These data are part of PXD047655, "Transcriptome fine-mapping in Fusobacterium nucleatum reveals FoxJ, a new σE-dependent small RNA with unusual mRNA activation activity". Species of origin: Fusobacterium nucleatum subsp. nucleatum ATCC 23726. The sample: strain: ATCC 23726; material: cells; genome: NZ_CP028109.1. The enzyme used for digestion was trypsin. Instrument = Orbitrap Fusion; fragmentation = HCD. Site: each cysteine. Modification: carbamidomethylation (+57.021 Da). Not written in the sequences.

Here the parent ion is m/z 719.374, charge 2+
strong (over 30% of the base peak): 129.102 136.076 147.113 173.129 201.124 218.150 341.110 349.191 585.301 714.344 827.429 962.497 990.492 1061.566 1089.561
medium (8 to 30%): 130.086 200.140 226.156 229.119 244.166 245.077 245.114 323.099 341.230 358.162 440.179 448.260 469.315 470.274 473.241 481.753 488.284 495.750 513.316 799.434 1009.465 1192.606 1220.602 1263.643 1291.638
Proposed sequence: ALREDELYVMAK
Reliability: 0.99
Other contenders: none
PTMs: none
Formula: C63H104N16O20S
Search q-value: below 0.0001
Source protein: Pyridoxal 5'-phosphate synthase subunit PdxS (pdxS, Q8RDP7)
Location: 164-175
Taxon: Fusobacterium nucleatum
Measured neutral mass: 1436.733 Da
Stretches of unproven order: A1-R3
Fragment assignments: 990.492 [b8], 585.301 [b5], 827.429 [b7], 201.124 [y2-NH3], 136.076 [imm(Y)], 1089.561 [b9], 147.113 [y1], 1061.566 [a9], 129.102 [y1-H2O], 218.150 [y2], 349.191 [y3], 714.344 [b6], 962.497 [a8], 130.086 [y1-NH3], 1192.606 [a10], 1220.602 [b10], 1263.643 [a11], 448.260 [y4], 200.140 [y2-H2O], 470.274 [b4], 495.750 [b8++], 341.230 [b3], 1291.638 [b11], 799.434 [a7], 358.162 [internal DEL], 245.077 [internal ED]